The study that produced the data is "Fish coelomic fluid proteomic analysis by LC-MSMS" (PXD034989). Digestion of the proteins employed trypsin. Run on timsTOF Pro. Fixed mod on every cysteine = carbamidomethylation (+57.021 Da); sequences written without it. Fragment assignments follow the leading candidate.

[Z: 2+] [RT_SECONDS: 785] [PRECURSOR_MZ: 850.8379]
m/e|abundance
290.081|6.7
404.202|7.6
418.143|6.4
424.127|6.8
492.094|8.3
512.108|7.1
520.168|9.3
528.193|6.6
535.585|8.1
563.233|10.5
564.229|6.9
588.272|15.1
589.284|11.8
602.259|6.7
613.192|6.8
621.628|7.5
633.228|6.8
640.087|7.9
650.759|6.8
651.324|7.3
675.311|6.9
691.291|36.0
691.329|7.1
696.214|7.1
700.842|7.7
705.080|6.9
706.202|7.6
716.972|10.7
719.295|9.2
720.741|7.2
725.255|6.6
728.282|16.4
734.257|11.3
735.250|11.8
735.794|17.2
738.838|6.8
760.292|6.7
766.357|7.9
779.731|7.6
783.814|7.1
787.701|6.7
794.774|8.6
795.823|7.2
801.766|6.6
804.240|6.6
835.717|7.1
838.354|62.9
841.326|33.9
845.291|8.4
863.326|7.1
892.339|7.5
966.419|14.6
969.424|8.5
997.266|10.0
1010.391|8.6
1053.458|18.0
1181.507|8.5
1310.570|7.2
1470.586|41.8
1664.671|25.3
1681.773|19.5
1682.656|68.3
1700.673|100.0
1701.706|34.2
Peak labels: 520.168 = b4, 563.233 = y5, 691.291 = y6, 735.250 = b6, 735.794 = y12++, 838.354 = y7, 863.326 = b7, 966.419 = y8, 1010.391 = b8, 1053.458 = y9, 1181.507 = y10, 1310.570 = y11, 1470.586 = y12, 1700.673 = prec
Match: TECEQSQFQCGNGR
Chance of being right: 99%
Alternative assignments: none
Formula: C65H101N23O27S2
Bonds covered: 8 of 13
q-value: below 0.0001
Neutral mass: 1699.661 Da